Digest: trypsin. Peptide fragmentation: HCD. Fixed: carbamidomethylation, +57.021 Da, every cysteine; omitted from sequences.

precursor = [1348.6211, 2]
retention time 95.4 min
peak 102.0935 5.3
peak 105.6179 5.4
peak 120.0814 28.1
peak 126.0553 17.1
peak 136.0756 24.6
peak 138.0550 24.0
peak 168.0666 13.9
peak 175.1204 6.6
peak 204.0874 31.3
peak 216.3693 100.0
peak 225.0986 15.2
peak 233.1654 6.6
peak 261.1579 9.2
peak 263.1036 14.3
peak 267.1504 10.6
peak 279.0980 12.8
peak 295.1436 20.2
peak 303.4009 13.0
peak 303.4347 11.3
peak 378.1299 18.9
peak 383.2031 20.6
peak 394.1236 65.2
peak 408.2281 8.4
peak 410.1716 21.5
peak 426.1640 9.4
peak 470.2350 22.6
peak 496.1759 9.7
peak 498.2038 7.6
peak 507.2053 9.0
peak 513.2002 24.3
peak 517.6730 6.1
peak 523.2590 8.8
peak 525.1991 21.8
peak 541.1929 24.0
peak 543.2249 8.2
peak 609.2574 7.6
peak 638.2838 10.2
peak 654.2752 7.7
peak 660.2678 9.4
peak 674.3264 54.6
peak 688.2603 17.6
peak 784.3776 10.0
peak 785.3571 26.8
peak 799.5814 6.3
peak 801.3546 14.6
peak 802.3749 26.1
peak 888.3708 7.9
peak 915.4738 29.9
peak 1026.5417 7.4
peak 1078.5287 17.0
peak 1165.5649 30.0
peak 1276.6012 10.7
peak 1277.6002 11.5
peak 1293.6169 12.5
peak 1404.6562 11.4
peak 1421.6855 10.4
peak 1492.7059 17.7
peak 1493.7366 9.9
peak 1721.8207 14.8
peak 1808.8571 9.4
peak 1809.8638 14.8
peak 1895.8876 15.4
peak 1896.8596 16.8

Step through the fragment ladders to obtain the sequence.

From precursor m/z 1348.6211 and charge 2+, the neutral mass comes to 2695.228 Da.

The y ladder begins at 19.018 (water plus a proton) and is read from the C-terminus:
y ion 383.2031: +364.1853 = unidentified residues
y ion 470.2350: +87.0319 = S
y ion 674.3264: +204.0914 = maybe F + G; order not shown
y ion 802.3749: +128.0485 = Q
y ion 915.4738: +113.0989 = L/I
y ion 1078.5287: +163.0549 = Y
y ion 1165.5649: +87.0362 = S
y ion 1293.6169: +128.0520 = Q
y ion 1421.6855: +128.0686 = Q
y ion 1492.7059: +71.0204 = A
y ion 1721.8207: +229.1148 = maybe Q + T; order not shown
y ion 1808.8571: +87.0364 = S
y ion 1895.8876: +87.0305 = S
Gap between the last y ion and the whole peptide (MH+): 800.35 = unidentified residues

b ions, from the N-terminus, starting at a proton (1.007):
b2 279.0980: +278.0907 = maybe D + Y, or F + M, or M + M(+15.99); order not shown
b3 394.1236: +115.0256 = D
b4 541.1929: +147.0693 = F
b5 688.2603: +147.0674 = F
b6 801.3546: +113.0943 = L/I
b7 888.3708: +87.0162 = S

That gives {278.0907}DFFLSS{229.1148}AQQSYLQ{204.0914}S{364.1853}; these steps do not settle the rest. L stands for leucine or isoleucine, which have the same mass.

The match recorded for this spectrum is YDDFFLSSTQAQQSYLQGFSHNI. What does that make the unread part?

The gap of 278.0907 is YD, calculated 278.090.
The gap of 229.1148 is TQ, calculated 229.106.
The gap of 204.0914 is GF, calculated 204.090.
The gap of 364.1853 is HNI, calculated 364.186.
Calculated mass 2695.219 Da; observed 2695.228 Da.

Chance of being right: 0.99
Assignments: {"y3": 383.2031, "y4": 470.2350, "y6": 674.3264, "y7": 802.3749, "y8": 915.4738, "y9": 1078.5287, "y10": 1165.5649, "y11": 1293.6169, "y12": 1421.6855, "y13": 1492.7059, "y15": 1721.8207, "y16": 1808.8571, "y17": 1895.8876, "b2": 279.0980, "b3": 394.1236, "b4": 541.1929, "b5": 688.2603, "b6": 801.3546, "b7": 888.3708, "y7-H2O": 784.3776, "y7-NH3": 785.3571, "y11-NH3": 1276.6012, "y12-NH3": 1404.6562, "a4": 513.2002, "a5": 660.2678, "internal SH": 225.0986, "internal FL-CO": 233.1654, "internal FL": 261.1579, "internal DF": 263.1036, "internal FF-CO": 267.1504, "internal FF": 295.1436, "internal DDF": 378.1299, "internal FFL": 408.2281, "internal DFF": 410.1716, "internal DDFF": 525.1991, "immonium F": 120.0814, "immonium Y": 136.0756, "y11-NH3 isotope": 1277.6002, "y16 isotope": 1809.8638}